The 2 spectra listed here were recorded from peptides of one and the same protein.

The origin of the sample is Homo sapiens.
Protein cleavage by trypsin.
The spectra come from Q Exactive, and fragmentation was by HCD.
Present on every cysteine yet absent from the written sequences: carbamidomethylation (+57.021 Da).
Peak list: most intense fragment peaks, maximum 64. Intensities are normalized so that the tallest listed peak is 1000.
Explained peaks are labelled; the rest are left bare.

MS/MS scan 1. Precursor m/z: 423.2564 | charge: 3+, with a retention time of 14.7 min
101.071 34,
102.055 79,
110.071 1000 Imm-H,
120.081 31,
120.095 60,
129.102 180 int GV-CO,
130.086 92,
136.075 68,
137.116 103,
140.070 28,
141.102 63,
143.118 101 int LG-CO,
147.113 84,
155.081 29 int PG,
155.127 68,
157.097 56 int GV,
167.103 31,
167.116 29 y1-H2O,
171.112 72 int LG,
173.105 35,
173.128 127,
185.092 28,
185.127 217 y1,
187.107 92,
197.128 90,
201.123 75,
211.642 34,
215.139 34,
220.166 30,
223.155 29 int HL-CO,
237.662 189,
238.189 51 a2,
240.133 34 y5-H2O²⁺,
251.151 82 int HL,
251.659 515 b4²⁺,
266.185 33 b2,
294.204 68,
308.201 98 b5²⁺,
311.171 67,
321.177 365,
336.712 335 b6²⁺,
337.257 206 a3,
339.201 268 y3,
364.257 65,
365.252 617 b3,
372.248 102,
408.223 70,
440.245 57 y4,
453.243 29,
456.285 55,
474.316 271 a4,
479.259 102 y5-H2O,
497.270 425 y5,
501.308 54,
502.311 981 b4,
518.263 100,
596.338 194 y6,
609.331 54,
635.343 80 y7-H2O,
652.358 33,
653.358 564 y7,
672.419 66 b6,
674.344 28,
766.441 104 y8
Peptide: R(+10.01)VVHLGVGTPGR(+10.01)
Confidence: 99%
Next best: none

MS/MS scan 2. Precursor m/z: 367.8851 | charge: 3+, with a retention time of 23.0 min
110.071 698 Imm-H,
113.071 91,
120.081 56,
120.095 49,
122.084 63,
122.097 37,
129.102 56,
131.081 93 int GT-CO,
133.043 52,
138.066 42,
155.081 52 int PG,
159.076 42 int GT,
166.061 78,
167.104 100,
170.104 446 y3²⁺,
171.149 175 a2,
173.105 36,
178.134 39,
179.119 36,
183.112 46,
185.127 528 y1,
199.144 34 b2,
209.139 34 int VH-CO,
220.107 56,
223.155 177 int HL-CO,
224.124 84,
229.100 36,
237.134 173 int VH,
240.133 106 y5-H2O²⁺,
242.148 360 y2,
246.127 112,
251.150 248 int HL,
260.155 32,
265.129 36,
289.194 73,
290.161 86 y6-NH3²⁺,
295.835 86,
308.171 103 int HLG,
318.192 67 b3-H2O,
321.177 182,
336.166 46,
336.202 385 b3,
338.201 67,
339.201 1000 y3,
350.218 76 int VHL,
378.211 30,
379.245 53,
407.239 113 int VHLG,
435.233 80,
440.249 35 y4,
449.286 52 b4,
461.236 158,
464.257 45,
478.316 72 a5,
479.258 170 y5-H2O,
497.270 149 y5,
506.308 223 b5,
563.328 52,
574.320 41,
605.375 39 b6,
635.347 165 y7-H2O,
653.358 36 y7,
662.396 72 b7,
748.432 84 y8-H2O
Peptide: VVHLGVGTPGR(+10.01)
Confidence: 99%
Next best: none

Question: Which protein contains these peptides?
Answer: Protein CMSS1 (CMSS1, Q9BQ75).

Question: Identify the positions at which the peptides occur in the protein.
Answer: RVVHLGVGTPGR (204-215), VVHLGVGTPGR (205-215).

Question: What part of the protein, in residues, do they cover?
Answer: 12 of the 279 residues, or 4%.